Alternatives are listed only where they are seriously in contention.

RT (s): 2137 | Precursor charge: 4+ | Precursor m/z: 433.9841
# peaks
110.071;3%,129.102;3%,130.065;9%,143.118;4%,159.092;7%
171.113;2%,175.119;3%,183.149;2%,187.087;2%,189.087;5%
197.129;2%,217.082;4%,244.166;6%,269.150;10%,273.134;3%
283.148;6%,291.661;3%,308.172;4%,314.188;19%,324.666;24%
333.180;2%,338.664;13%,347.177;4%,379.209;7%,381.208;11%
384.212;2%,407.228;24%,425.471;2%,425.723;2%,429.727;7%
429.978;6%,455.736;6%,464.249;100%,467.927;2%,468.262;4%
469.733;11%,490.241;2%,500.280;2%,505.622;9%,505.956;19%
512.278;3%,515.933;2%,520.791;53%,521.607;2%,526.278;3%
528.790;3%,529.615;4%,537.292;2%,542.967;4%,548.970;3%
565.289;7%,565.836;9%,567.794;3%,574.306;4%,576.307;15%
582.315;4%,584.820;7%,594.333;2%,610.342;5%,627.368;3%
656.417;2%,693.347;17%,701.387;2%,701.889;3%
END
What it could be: {"GLHAWQINWPARQR": "99%"}
Modified residues: none | Formula: C79H117N27O18 | Precursor error: +0.2 ppm | Share of listed intensity explained: 63% | Neutral mass: 1731.907 Da
Assigned peaks: 110.071 is immonium H; 143.118 is a2; 159.092 is immonium W; 171.113 is b2; 175.119 is y1; 283.148 is b5++; 308.172 is b3; 314.188 is y5++; 338.664 is b6-NH3++; 347.177 is b6++; 379.209 is b4; 407.228 is y6++; 429.727 is precursor-NH3++++; 429.978 is precursor-NH3++++ iso1; 455.736 is y7-NH3++; 464.249 is y7++; 512.278 is y8-NH3++; 520.791 is y8++; 521.607 is y12+++; 537.292 is a5; 565.289 is b5; 576.307 is y9-NH3++; 584.820 is y9++; 610.342 is y5-NH3; 627.368 is y5; 693.347 is b6

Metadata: Conditions of this sample: run type: standard. Peptide fragmentation: HCD. The peptides are synthetic standards.